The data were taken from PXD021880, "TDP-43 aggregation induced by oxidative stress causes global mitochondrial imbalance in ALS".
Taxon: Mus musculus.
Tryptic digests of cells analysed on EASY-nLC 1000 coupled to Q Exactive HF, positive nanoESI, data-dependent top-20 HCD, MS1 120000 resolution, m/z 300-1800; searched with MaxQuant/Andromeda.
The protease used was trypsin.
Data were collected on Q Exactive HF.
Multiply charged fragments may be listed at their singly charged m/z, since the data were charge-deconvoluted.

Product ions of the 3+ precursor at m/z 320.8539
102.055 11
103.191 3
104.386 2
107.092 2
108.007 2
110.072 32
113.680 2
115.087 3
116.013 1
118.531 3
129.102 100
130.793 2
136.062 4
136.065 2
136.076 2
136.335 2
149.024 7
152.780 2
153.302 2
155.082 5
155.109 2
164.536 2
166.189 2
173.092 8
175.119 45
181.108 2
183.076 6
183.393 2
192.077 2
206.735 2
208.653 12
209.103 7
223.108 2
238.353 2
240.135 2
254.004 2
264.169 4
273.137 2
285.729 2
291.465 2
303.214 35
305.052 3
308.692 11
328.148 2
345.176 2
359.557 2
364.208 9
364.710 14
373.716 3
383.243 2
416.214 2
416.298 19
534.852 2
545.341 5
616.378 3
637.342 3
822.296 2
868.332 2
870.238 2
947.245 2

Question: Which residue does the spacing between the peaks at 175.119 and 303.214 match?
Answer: Measured gap 128.095 versus residue mass 128.095: a match to lysine (K).

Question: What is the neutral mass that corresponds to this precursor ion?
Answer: 959.540 Da, obtained as 3 × (m/z − 1.00728).

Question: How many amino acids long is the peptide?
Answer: It has 8 residues.

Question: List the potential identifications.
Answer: SKEAEIKR
Probability: 0.95

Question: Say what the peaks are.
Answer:
- y1+, 175.119
- y2+, 303.214
- y3+, 416.298
- y3++, 208.653
- Imm-E, 102.055
- y5++, 308.692
- y6-H2O++, 364.208
- b3++, 173.092
- y4+, 545.341
- y4-H2O++, 264.169
- y5+, 616.378
- b3-NH3+, 328.148
- b4+, 416.214
- b3+, 345.176